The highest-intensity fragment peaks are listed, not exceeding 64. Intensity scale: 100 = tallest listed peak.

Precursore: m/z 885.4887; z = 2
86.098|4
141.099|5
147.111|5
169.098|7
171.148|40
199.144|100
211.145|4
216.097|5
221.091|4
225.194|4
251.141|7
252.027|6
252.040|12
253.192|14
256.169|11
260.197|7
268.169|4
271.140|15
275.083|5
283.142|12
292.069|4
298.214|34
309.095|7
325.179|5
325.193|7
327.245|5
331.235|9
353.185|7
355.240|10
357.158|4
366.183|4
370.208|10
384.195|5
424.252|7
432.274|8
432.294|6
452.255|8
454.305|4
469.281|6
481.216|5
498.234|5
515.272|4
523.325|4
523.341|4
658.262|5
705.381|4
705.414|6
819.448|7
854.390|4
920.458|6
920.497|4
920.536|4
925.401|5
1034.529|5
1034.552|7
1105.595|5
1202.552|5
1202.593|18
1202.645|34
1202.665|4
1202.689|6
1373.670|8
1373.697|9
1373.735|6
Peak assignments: y1 +K at 147.11; y2 +L at 260.20; y3 +A at 331.24; y4 +T at 432.27; y6 +C(+57.02)L at 705.38; y7 +N at 819.45; y8 +T at 920.50; y9 +N at 1034.53; y10 +A at 1105.60; y11 +P at 1202.65; y13 +GN at 1373.70; b2 +VV at 199.14; b3 +V at 298.21; b5 +VG at 454.31; a2 at 171.15; internal PA-CO at 141.10; internal PA at 169.10; internal NT at 216.10; internal VVG at 256.17; internal VGN at 271.14; internal NC(+57.02) at 275.08; internal NPA at 283.14; internal VVVG at 355.24; internal VVGN at 370.21; internal PANT at 384.20; internal PANTN at 498.23; internal PANTNC(+57.02) at 658.26; immonium L/I at 86.10
Assignment: VVVVGNPANTNC(+57.02)LTALK - 99%
PTMs: carbamidomethylation on C12
Chemical formula: C76H132N22O24S
Precursor mass error: +6.9 ppm
Intensity explained: 63%
Bonds covered: 14 of 16
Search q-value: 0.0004
Precursor neutral mass: 1768.963 Da
Residues whose order the peaks leave open: C12-L13

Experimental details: This one is from Xenopus laevis. The protease here was trypsin.